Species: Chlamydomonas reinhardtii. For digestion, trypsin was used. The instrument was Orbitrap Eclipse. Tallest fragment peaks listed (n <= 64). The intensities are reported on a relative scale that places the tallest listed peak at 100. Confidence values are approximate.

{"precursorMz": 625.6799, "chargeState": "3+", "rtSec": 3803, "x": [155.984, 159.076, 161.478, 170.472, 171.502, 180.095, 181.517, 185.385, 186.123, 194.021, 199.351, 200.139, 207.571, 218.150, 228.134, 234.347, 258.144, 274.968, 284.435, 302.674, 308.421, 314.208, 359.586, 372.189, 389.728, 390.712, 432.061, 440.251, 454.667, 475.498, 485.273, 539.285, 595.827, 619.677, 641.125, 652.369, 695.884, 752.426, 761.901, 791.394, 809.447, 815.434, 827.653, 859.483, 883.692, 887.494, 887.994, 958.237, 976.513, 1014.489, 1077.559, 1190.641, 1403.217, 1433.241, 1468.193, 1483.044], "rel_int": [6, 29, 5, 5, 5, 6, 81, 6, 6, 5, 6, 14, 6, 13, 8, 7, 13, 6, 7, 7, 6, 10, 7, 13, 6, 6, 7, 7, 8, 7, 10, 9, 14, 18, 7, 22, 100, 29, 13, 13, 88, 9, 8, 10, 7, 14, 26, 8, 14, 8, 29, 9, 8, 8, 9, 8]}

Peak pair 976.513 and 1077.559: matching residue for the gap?
The interval measures 101.046 and matches threonine (T), residue mass 101.048.

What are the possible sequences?
1. TGVNISLITGKAEELMAK (high)

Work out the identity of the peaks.
218.150 y(2), 791.394 y(7), 976.513 y(9), 1077.559 y(10), 539.285 y(10)(2+), 1190.641 y(11), 595.827 y(11)(2+), 652.369 y(12)(2+), 695.884 y(13)(2+), 752.426 y(14)(2+), 809.447 y(15)(2+), 887.494 y(17)(2+), 159.076 b(2), 258.144 b(3), 372.189 b(4), 485.273 b(5), 200.139 y(2)-18, 619.677 prec-18(3+), 186.123 int(GK), 228.134 int(NI), 314.208 int(ISL), 887.994 y(17)(2+) isotope

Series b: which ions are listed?
b2, b3, b4 and b5.